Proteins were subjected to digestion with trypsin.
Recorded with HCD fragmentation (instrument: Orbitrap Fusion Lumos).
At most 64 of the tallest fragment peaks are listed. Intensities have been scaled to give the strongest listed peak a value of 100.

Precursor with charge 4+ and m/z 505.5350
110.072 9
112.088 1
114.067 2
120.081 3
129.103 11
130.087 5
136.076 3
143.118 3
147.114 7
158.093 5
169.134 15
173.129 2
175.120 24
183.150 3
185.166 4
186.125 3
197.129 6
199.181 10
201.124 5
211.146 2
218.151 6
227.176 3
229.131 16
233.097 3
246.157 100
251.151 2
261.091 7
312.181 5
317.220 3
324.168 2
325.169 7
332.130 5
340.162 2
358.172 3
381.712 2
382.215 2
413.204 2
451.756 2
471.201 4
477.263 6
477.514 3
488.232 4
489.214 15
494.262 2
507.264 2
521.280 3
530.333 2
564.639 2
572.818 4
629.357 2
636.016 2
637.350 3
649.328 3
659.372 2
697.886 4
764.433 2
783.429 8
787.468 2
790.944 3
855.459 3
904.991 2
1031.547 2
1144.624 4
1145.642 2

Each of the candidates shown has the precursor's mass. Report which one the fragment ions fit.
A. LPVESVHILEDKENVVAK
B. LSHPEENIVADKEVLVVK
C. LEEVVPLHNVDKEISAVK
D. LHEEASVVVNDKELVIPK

LPVESVHILEDKENVVAK, listed as A.

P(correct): 99%
Identified fragments:
- immonium H, 110.072
- y1-H2O, 129.103
- y1-NH3, 130.087
- y1, 147.114
- a2, 183.150
- y2-NH3, 201.124
- b2, 211.146
- y2, 218.151
- y3, 317.220
- int. SVH, 324.168
- b7++, 381.712
- y10+++, 382.215
- int. PVES, 413.204
- y8++, 451.756
- y17++++, 477.263
- y17++++ iso1, 477.514
- y9-H2O++, 507.264
- y5, 530.333
- y10++, 572.818
- y11++, 629.357
- y17+++, 636.016
- y6, 659.372
- y12++, 697.886
- y7, 787.468
- y14++, 790.944
- y15++, 855.459
- y16++, 904.991
- y9, 1031.547
- y10, 1144.624